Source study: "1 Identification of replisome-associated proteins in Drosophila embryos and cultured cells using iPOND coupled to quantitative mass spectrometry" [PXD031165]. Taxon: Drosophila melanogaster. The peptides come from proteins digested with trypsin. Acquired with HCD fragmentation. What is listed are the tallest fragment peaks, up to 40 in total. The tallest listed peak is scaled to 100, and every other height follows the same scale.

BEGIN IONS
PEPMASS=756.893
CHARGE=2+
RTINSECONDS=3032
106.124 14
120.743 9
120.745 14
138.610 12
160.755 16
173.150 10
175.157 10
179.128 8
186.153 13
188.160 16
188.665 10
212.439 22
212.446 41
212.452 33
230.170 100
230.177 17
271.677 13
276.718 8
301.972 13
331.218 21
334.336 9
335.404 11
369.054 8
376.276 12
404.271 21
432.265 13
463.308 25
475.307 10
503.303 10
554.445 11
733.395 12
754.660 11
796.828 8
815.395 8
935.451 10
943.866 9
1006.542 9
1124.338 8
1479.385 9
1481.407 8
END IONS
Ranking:
#1 [+229.1629]-TTATESDDSK[+229.1629] | near certain
Modified residues: a TMT 6/10/11-plex tag on the N-terminus and a TMT 6/10/11-plex tag on K10
Formula: C56[13C]8H107N13[15N]2O26
Explained intensity: 37%
Stretches of unproven order: T4-E5, S6-D7
Annotation: y1+ at 376.28 | y2+ at 463.31 | b1+ at 331.22 | b2+ at 432.27 | b3+ at 503.30 | b5+ at 733.40 | b7+ at 935.45 | a2+ at 404.27 | a3+ at 475.31 | cleaved tag at 230.17